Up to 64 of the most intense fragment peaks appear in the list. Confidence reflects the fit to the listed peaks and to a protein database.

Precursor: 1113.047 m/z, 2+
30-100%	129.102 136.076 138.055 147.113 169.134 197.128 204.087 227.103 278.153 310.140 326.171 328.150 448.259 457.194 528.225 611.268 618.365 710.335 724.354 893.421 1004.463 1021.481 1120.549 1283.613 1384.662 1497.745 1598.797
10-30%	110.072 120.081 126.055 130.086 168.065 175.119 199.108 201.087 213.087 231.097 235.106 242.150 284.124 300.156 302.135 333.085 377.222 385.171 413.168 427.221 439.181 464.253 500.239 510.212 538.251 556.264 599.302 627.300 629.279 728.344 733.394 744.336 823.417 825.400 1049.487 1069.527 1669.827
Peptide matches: {"VPETEATITYVQC[Carbamidomethyl]DGLAVMK": "99%"}
Share of listed intensity explained: 73%; Cleavages seen: 17 of 19; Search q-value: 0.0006; From protein: Eukaryotic translation initiation factor 3 subunit H (LOC126911027, A0A2H1UZY3); Measured neutral mass: 2224.079 Da
Identified fragments:
1384.662 y12
227.103 int(PE)
618.365 y6
328.150 int(PET)
457.194 int(PETE)
197.128 b2
710.335 b7-H2O
1120.549 y10
147.113 y1
278.153 y2
310.140 int(PET-H2O)
1283.613 y11
448.259 y4
1004.463 y9-NH3
893.421 y8
1021.481 y9
169.134 a2
1497.745 y13
136.076 imm(Y)
129.102 y1-H2O
326.171 b3
1598.797 y14
629.279 int(PETEAT)
1669.827 y15
199.108 int(PE-CO)
302.135 int(TEA)
427.221 b4
377.222 y3
231.097 int(ET)
728.344 b7
556.264 b5
213.087 int(ET-H2O)
538.251 b5-H2O
823.417 b8-H2O
333.085 int(C[Carbamidomethyl]DG)
130.086 y1-NH3
733.394 y7
627.300 b6
284.124 int(TEA-H2O)
242.150 int(GLA)
599.302 a6
201.087 int(EA)

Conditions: The study covers Spodoptera frugiperda and Trichoplusia ni. Sample details: strain: Sf21; material: cells; extract: tryptic peptides, high pH reversed-phase prefractionated; method: MaxQuant Andromeda peak list, HCD FTMS. Cleavage enzyme: trypsin. Peaks come from MaxQuant's processed lists, in which most multiply charged fragments are given as 1+.